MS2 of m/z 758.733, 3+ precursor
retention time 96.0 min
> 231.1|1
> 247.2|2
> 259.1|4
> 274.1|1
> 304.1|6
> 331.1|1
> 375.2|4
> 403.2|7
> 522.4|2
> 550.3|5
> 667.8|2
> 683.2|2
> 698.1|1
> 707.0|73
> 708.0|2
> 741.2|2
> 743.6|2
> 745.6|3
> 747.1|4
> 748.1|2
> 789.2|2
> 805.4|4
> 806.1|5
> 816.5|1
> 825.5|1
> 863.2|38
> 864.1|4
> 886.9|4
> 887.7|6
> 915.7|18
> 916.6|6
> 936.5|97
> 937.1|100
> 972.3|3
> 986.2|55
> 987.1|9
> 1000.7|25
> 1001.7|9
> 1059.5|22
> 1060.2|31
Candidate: GVFVFDDEYVSTVAPPKLYK, 0.90
Modified residues: none; Formula: C109H160N22O31; Theoretical neutral mass: 2273.1620 Da; Precursor neutral mass: 2273.177 Da; Stretches of unproven order: G1-V2, D6-E8, Y9-T12, A14-K20
Ion assignments: 816.5 y7+, 915.7 y8+ +V, 683.2 y12++, 863.2 y15++ +DDE, 936.5 y16++ +F, 986.2 y17++ +V, 1059.5 y18++ +F, 707.0 y18+++, 304.1 b3+ +GVF, 403.2 b4+ +V, 550.3 b5+ +F, 916.6 y8+ M+1

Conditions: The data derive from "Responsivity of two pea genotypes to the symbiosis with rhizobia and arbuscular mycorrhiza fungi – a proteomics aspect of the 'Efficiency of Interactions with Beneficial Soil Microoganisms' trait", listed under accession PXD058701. This sample is of Lathyrus oleraceus origin. Experimental condition: strain: k-3358 (low responsive); material: root; treatment: non-inoculated control; time: 4 weeks growth; medium: non-sterile soil. The proteins had been digested by trypsin. Recorded with CID fragmentation (instrument: LTQ Orbitrap). Low-resolution MS/MS; allow 0.5 m/z on fragment masses.